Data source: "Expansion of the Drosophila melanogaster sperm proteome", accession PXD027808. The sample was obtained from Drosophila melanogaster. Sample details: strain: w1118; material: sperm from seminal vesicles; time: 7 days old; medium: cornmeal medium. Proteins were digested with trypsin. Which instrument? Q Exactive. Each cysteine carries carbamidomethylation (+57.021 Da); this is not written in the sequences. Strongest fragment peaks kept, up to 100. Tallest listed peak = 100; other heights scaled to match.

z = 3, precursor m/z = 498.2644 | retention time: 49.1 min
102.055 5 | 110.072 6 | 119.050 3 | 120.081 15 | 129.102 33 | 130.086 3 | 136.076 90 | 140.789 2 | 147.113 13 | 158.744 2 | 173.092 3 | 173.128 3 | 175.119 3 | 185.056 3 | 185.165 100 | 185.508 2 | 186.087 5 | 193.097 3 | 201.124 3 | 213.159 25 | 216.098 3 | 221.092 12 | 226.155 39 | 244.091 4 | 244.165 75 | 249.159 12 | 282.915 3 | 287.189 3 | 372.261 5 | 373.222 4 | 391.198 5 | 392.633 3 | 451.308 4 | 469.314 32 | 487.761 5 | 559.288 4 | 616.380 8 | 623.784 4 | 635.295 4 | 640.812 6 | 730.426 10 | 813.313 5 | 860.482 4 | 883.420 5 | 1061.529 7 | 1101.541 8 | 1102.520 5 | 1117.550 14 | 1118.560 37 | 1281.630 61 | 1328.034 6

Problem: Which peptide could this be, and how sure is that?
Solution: VIYGSNENFPKPK
ID confidence: 0.99

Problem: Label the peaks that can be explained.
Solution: 185.165 [a2] | 136.076 [immonium Y] | 244.165 [y2] | 226.155 [y2-H2O] | 129.102 [y1-H2O] | 469.314 [y4] | 213.159 [b2] | 120.081 [immonium F] | 147.113 [y1] | 221.092 [int YG] | 730.426 [y6] | 616.380 [y5] | 640.812 [y11²⁺] | 372.261 [y3] | 102.055 [immonium E] | 244.091 [int NE] | 559.288 [y10²⁺] | 373.222 [int FPK] | 193.097 [int YG-CO] | 216.098 [int NE-CO] | 130.086 [y1-NH3]

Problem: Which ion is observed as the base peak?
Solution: Identity of m/z 185.165: a2 - the first 2 residues (VI), charge 1+, minus CO.

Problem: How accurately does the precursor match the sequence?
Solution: The computed m/z is 498.2647; the error is therefore -0.5 ppm.